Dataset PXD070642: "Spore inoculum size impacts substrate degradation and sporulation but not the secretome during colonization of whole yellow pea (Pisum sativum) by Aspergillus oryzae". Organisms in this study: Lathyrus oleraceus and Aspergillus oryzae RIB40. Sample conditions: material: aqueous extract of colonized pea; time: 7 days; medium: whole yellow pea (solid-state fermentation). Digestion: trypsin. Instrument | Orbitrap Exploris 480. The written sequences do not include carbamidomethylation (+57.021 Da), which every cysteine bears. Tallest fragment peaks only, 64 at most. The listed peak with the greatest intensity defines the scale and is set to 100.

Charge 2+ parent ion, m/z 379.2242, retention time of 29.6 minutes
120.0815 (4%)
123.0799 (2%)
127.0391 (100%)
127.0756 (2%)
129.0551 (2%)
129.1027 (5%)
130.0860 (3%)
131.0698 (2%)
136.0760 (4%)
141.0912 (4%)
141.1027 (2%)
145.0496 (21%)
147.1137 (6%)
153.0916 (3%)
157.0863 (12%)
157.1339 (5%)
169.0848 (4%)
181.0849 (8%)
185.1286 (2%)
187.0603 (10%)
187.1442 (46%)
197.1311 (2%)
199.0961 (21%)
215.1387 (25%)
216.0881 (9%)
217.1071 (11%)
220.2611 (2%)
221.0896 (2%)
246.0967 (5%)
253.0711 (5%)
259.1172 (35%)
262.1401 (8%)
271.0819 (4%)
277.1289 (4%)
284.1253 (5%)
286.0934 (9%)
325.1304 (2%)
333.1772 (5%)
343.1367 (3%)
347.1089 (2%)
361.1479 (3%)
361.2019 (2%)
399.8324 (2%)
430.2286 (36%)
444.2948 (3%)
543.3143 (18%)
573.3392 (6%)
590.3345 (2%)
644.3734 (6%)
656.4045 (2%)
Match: TLIPADK - almost certain, 99%
Modified residues: none
Molecular formula: C34H60N8O11
Intensity explained: 33%
Backbone bonds with an ion: 6 of 6
From protein: Dipeptidyl peptidase 4 (dpp4, Q2UH35)
Observed mass: 756.434 Da
What each peak is: 129.1027 y1-H2O | 130.0860 y1-NH3 | 147.1137 y1 | 187.1442 a2 | 197.1311 b2-H2O | 215.1387 b2 | 262.1401 y2 | 284.1253 PAD internal | 333.1772 y3 | 430.2286 y4 | 543.3143 y5 | 656.4045 y6